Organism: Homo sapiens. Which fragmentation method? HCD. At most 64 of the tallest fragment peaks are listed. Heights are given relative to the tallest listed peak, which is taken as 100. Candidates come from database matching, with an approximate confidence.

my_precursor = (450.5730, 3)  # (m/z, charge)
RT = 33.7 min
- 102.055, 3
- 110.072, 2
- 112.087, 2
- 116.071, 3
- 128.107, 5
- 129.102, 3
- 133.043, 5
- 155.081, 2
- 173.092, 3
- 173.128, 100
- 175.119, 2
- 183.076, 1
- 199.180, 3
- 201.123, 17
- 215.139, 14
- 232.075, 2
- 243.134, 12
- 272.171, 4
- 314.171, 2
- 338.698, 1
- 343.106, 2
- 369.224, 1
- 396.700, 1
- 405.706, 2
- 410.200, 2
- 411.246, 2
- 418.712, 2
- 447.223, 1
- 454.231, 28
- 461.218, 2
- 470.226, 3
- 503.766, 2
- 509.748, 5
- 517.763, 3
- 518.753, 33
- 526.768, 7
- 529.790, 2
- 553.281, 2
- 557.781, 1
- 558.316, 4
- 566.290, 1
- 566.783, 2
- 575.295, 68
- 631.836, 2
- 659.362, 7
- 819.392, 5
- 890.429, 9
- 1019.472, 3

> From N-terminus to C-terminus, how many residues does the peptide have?
A total of 11 residues.

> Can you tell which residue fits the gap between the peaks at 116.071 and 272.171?
The spacing comes out at 156.100. That corresponds to arginine (R), residue mass 156.101.

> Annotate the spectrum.
173.128 is a2 | 575.295 is y9^2 | 518.753 is y8^2 | 454.231 is y7^2 | 201.123 is b2 | 215.139 is int. LE-28 | 243.134 is int. LE | 890.429 is y7-17 | 659.362 is y5-17 | 819.392 is y6-17 | 509.748 is y8-18^2 | 133.043 is immonium C(cam) | 558.316 is y4-17 | 272.171 is y2 | 102.055 is immonium E | 1019.472 is y8-17 | 116.071 is y1 | 410.200 is y6-17^2 | 631.836 is y10^2 | 418.712 is y6^2 | 232.075 is int. AC(+57.02) | 566.783 is y9-17^2 | 411.246 is y3-17 | 314.171 is int. LEA | 112.087 is immonium R-17 | 338.698 is y5^2 | 566.290 is y9-18^2

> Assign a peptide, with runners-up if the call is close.
SLLEAC(+57.02)TFRRP (firm)

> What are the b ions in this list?
b2.

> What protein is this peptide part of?
Serotransferrin (TF, P02787), residues 688 to 698.

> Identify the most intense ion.
mz=173.128; ion=a2; description=the first 2 residues (SL), charge 1+, minus CO

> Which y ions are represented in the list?
y1, y2, y5, y6, y7, y8, y9 and y10.